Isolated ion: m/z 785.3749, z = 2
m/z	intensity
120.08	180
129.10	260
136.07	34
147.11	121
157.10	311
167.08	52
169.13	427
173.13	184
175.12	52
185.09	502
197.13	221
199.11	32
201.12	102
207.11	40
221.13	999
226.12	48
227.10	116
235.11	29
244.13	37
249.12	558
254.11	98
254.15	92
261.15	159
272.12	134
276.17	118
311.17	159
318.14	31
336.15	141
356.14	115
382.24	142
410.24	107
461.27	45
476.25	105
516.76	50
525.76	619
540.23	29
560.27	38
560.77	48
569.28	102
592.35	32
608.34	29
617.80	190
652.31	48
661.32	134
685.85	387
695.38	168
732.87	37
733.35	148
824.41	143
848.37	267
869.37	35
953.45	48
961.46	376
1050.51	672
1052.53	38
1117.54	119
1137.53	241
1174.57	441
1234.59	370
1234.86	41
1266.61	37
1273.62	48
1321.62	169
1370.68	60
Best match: TFSPSPEESFSLNK, probability 0.99
Mods: none | Chemical formula: C70H104N16O25 | Calculated monoisotopic mass: 1568.7359 Da | Error: -0.4 ppm | Cleavages seen: 11 of 13 | Organism: Toxoplasma gondii | Observed mass: 1568.735 Da | Residues whose order the peaks leave open: T1-F2, S11-L12
Fragment matches: a2 221.13; y9 1050.51; y9^2 525.76; b2 249.12; internal SP 185.09; y11 1234.59; internal SP-CO 157.10; y1-H2O 129.10; y10 1137.53; y11^2 617.80; F immonium 120.08; y12 1321.62; y6 695.38; y2 261.15; y7 824.41; b3 336.15; internal SPS 272.12; y12^2 661.32; y1 147.11; internal PE 227.10; internal PEE 356.14; y10^2 569.28; internal SPS-H2O 254.11; internal SP-H2O 167.08; y9-H2O^2 516.76; y8 953.45; y12-H2O^2 652.31; y10-H2O^2+i 560.77; y4 461.27; internal FS-CO 207.11; y10-H2O^2 560.27; y2-NH3 244.13; internal PE-CO 199.11; b3-H2O 318.14; y5 608.34; internal FS 235.11
Probably mixed in: TVPVGGVLDAADAETR, 2+, precursor 785.91. Ions: y1 175.12; b2 201.12; y2 276.17; y4 476.25; y7 733.35; y8 848.37; y9 961.46; y11 1117.54; y12 1174.57

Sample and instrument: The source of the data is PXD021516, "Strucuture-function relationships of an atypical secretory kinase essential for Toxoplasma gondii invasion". The analysed material came from Toxoplasma gondii GT1. Protein digestion was performed with trypsin. Mass spectrometer: Q Exactive Plus.